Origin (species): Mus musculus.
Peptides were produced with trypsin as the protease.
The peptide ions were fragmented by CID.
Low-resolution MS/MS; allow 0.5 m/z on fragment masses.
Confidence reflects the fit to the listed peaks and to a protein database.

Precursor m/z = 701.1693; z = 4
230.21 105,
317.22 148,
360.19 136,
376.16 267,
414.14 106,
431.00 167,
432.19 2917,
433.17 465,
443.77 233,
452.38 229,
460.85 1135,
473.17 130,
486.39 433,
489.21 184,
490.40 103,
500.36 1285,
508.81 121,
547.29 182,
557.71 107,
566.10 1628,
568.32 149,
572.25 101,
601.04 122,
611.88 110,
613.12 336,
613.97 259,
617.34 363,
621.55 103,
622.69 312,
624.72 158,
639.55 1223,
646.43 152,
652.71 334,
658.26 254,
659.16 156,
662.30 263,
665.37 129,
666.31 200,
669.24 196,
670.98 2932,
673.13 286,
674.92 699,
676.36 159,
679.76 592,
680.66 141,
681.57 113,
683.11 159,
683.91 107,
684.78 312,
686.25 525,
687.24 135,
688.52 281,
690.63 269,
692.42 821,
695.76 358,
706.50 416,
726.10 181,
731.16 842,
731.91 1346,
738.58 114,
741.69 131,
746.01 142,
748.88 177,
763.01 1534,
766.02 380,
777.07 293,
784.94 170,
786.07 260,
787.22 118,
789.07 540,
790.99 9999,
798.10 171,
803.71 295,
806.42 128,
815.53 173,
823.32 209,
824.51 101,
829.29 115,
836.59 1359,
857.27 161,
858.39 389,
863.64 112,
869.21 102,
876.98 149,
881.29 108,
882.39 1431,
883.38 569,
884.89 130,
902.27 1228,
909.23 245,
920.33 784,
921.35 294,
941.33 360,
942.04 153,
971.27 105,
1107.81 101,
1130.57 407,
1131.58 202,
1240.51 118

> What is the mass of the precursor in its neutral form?
2800.648 Da, calculated as (m/z − 1.00728) × 4.

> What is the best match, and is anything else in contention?
1) (+229.16)-SDPK(+229.16)LPEDAIFPLPPPRPK(+229.16), probability 0.99

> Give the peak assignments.
mz,ion
376.16,y1
432.19,b2
433.17,b2 13C
443.77,b4^2
460.85,y6^2
500.36,b5^2
566.10,y8^2
639.55,y9^2 or y15^3
670.98,b8^2
695.76,y10^2
706.50,b9^2
731.91,y11^2
763.01,b10^2
789.07,y12^2
790.99,y17^3
836.59,b11^2
902.27,y14^2
920.33,y6
921.35,y6 13C
941.33,b13^2
1130.57,y8
1131.58,y8 13C

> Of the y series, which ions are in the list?
y1, y6, y8, y10, y11, y12, y14 and y17.